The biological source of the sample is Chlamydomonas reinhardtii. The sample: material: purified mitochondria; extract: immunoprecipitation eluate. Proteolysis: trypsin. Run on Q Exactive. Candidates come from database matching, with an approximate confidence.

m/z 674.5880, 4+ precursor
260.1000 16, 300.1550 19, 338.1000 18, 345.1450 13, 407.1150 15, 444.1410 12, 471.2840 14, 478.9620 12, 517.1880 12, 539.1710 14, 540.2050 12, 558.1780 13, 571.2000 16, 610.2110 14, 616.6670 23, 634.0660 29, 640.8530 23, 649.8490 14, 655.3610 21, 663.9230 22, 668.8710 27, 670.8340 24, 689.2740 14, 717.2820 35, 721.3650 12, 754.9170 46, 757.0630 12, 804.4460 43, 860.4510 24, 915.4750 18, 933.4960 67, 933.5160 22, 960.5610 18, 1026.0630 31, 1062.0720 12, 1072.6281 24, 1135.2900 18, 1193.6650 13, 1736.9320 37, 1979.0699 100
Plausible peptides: {"ENESDAAIEEVLDAHLEELIKEAK": "very likely"}
Monoisotopic mass: 2694.3236 Da
Explained intensity: 49%
Backbone bonds with an ion: 7 of 23
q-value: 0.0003
Protein match: Mitochondrial NADH:ubiquinone oxidoreductase 18 kDa subunit (CHLRE_13g568800v5, Q6UKY3)
Position in protein: 101-124
Species: Chlamydomonas reinhardtii
Ion assignments: LDA internal (300.16); a3 (345.15); b5-NH3 (558.18); y11²⁺ (640.85); a7 (689.27); b7 (717.28); y13²⁺ (754.92); y14²⁺ (804.45); y15-NH3²⁺ (860.45); y16²⁺ (933.50); y9 (1072.63); y15 (1736.93); y17 (1979.07)